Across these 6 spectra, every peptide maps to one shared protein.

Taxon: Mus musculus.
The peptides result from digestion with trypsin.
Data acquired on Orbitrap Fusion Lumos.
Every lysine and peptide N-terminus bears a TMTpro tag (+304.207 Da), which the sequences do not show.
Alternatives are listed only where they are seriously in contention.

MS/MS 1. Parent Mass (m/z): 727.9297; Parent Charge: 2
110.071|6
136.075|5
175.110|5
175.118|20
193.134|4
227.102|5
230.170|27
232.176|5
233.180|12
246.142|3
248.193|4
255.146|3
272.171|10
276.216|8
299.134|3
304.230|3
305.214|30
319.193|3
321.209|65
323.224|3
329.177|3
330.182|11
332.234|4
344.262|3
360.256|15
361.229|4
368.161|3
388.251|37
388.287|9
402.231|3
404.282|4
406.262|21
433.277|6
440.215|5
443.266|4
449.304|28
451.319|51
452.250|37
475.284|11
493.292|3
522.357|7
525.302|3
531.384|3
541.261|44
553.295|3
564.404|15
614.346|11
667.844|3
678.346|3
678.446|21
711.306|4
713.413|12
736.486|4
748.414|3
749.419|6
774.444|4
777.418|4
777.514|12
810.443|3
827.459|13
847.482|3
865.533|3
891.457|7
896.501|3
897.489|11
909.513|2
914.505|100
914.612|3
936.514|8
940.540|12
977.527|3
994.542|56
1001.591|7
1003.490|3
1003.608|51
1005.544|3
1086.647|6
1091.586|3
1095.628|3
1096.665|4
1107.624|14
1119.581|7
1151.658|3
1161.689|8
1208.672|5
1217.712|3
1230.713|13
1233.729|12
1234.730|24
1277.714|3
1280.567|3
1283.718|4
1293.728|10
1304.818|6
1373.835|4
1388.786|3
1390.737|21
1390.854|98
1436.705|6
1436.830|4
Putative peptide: M(ox)PEVNIK (98%)
Ions assigned:
* 305.214 = intact tag
* 451.319 = y1
* 452.250 = b1
* 564.404 = y2
* 614.346 = b3-CH4SO
* 678.346 = b3
* 678.446 = y3
* 713.413 = b4-CH4SO
* 749.419 = a4
* 777.418 = b4
* 777.514 = y4
* 827.459 = b5-CH4SO
* 891.457 = b5
* 940.540 = b6-CH4SO
* 1003.608 = y6

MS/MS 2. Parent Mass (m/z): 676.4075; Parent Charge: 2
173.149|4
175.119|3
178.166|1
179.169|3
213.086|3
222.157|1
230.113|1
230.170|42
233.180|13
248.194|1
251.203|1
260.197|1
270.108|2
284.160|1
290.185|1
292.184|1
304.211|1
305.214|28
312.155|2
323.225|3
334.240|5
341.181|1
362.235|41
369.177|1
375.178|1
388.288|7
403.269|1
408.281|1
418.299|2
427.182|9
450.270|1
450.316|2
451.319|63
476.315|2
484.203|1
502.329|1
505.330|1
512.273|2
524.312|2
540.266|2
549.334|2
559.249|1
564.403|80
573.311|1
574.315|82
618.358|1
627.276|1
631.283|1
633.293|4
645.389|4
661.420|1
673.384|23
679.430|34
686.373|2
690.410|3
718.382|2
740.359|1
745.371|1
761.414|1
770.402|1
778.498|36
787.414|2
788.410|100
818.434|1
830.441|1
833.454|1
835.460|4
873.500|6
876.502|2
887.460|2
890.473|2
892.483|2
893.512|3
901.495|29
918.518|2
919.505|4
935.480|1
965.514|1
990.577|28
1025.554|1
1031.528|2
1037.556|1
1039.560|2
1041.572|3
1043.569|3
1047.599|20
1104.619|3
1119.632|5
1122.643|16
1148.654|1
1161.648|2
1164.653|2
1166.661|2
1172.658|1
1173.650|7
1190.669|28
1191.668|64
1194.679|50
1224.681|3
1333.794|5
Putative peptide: GPDVDIK (99%)
Ions assigned:
* 213.086 = internal-PD
* 305.214 = intact tag
* 312.155 = internal-PDV
* 334.240 = a1
* 362.235 = b1
* 427.182 = internal-PDVD
* 451.319 = y1
* 540.266 = internal-PDVDI
* 564.403 = y2
* 574.315 = b3
* 645.389 = a4
* 661.420 = y3-H2O
* 673.384 = b4
* 679.430 = y3
* 770.402 = b5-H2O
* 778.498 = y4
* 788.410 = b5
* 873.500 = a6
* 876.502 = y5-NH3
* 901.495 = b6
* 990.577 = y6

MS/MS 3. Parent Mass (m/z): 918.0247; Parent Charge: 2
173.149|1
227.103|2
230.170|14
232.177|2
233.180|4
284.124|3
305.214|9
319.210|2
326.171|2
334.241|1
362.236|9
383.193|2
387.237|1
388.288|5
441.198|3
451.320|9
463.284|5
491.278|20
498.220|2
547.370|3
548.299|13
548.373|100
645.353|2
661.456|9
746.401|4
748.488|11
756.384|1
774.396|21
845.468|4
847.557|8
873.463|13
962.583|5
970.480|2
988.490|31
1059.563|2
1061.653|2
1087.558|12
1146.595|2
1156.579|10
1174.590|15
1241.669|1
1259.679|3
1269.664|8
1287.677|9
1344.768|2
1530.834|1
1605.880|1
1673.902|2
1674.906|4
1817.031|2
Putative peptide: GEGPEVDVSLPK (99%)
Ions assigned:
* 227.103 = internal-PE
* 284.124 = internal-EGP
* 305.214 = intact tag
* 326.171 = internal-PEV
* 334.241 = a1
* 362.236 = b1
* 383.193 = internal-GPEV
* 441.198 = internal-PEVD
* 451.320 = y1
* 463.284 = a2
* 491.278 = b2
* 548.299 = b3
* 548.373 = y2
* 645.353 = b4
* 661.456 = y3
* 746.401 = a5
* 748.488 = y4
* 756.384 = b5-H2O
* 774.396 = b5
* 845.468 = a6
* 847.557 = y5
* 873.463 = b6
* 962.583 = y6
* 970.480 = b7-H2O
* 988.490 = b7
* 1059.563 = a8
* 1061.653 = y7
* 1087.558 = b8
* 1146.595 = a9
* 1156.579 = b9-H2O
* 1174.590 = b9
* 1259.679 = a10
* 1269.664 = b10-H2O
* 1287.677 = b10
* 1344.768 = y10

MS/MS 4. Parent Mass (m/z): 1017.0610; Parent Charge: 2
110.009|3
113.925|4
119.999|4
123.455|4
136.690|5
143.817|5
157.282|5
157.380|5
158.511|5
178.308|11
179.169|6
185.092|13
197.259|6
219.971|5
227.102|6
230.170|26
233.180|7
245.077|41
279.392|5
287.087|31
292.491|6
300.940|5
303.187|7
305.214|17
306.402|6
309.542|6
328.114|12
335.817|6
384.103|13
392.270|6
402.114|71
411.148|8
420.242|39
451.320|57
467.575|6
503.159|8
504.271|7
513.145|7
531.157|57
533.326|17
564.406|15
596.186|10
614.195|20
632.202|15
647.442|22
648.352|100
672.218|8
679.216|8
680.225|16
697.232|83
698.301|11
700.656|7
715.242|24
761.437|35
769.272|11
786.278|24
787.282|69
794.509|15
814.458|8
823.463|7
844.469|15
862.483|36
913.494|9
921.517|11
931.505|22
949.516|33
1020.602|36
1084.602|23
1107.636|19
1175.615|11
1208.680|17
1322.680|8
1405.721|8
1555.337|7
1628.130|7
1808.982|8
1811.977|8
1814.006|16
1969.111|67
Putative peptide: DIDITSPEFM(ox)IK (99%)
Ions assigned:
* 305.214 = intact tag
* 420.242 = b1
* 451.320 = y1
* 533.326 = b2
* 564.406 = y2
* 647.442 = y3-CH4SO
* 648.352 = b3
* 761.437 = b4
* 794.509 = y4-CH4SO
* 844.469 = b5-H2O
* 862.483 = b5
* 921.517 = a6
* 931.505 = b6-H2O
* 949.516 = b6
* 1020.602 = y6-CH4SO
* 1084.602 = y6
* 1107.636 = y7-CH4SO
* 1175.615 = b8
* 1208.680 = y8-CH4SO
* 1322.680 = b9
* 1405.721 = b10-CH4SO

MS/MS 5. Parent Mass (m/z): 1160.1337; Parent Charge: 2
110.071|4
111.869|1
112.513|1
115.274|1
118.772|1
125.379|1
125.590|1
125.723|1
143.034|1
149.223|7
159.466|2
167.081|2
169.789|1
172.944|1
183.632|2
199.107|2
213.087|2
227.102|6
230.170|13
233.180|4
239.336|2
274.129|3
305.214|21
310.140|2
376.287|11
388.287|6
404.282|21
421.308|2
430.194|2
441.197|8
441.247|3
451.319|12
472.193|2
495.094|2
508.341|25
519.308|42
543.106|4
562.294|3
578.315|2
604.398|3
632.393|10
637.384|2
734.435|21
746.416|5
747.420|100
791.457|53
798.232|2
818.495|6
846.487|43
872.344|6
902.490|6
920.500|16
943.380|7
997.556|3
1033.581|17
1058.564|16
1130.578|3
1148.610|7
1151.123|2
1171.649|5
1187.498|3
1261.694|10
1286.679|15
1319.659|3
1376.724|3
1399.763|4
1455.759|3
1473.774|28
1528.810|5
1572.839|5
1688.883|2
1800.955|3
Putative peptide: VDIDVPDLDIEGPEGK (99%)
Ions assigned:
* 199.107 = internal-PE-CO
* 213.087 = internal-PD
* 227.102 = internal-PE
* 305.214 = intact tag
* 376.287 = a1
* 404.282 = b1
* 441.197 = internal-PDLD
* 451.319 = y1
* 508.341 = y2
* 519.308 = b2
* 604.398 = a3
* 632.393 = b3
* 637.384 = y3
* 734.435 = y4
* 747.420 = b4
* 791.457 = y5
* 818.495 = a5
* 846.487 = b5
* 902.490 = y6-H2O
* 920.500 = y6
* 1033.581 = y7
* 1058.564 = b7
* 1148.610 = y8
* 1151.123 = prec-H2O(2+)
* 1171.649 = b8
* 1261.694 = y9
* 1286.679 = b9
* 1376.724 = y10
* 1399.763 = b10
* 1455.759 = y11-H2O
* 1473.774 = y11
* 1528.810 = b11
* 1572.839 = y12
* 1800.955 = y14

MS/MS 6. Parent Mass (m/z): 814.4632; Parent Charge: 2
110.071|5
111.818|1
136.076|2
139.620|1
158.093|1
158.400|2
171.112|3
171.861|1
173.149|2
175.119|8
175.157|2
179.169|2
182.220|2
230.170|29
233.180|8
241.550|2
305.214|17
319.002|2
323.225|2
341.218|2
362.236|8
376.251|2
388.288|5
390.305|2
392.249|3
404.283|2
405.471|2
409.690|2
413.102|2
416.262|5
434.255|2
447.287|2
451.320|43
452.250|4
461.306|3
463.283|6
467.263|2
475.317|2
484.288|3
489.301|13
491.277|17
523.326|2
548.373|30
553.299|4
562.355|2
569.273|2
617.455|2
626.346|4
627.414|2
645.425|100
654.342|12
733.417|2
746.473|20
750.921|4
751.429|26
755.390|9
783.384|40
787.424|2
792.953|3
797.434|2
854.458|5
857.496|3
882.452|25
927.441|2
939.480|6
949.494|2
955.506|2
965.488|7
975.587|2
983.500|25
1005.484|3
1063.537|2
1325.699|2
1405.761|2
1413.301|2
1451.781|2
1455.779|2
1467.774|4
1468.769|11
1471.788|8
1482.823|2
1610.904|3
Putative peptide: GEYEVTPPK (99%)
Ions assigned:
* 136.076 = Imm-Y
* 305.214 = intact tag
* 362.236 = b1
* 451.320 = y1
* 463.283 = a2
* 491.277 = b2
* 548.373 = y2
* 626.346 = a3
* 627.414 = y3-H2O
* 645.425 = y3
* 654.342 = b3
* 746.473 = y4
* 755.390 = a4
* 783.384 = b4
* 854.458 = a5
* 882.452 = b5
* 955.506 = a6
* 965.488 = b6-H2O
* 983.500 = b6

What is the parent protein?
AHNAK nucleoprotein (Ahnak, E9Q616).